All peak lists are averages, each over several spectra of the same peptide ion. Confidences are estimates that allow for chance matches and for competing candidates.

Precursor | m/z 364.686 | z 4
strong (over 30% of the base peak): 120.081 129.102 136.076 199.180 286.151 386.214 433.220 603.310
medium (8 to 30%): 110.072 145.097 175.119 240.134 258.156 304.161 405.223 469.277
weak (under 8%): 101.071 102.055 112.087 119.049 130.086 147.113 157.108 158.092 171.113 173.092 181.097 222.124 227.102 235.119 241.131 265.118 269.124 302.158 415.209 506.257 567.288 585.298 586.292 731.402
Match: REFYEKPTTER (confident)
Modified residues: none
Formula: C64H98N18O21
Cleavages seen: 7 of 10
Source protein: Small ribosomal subunit protein bS21 (rpsU, P68679)
Location: 35-45
Organism: Escherichia coli
Residues the ladder does not order: R1-E2, Y4-E5
Marked peaks: 102.055: imm E; 112.087: imm R-NH3; 120.081: imm F; 136.076: imm Y; 157.108: y1-H2O; 158.092: y1-NH3; 175.119: y1; 258.156: a2; 269.124: b2-NH3; 286.151: b2; 302.158: y5++; 304.161: y2; 415.209: b3-H2O; 433.220: b3; 506.257: y4; 585.298: y5-H2O; 586.292: y5-H2O isotope; 603.310: y5; 731.402: y6

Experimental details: Sampled organism(s): Escherichia coli. These are HCD spectra.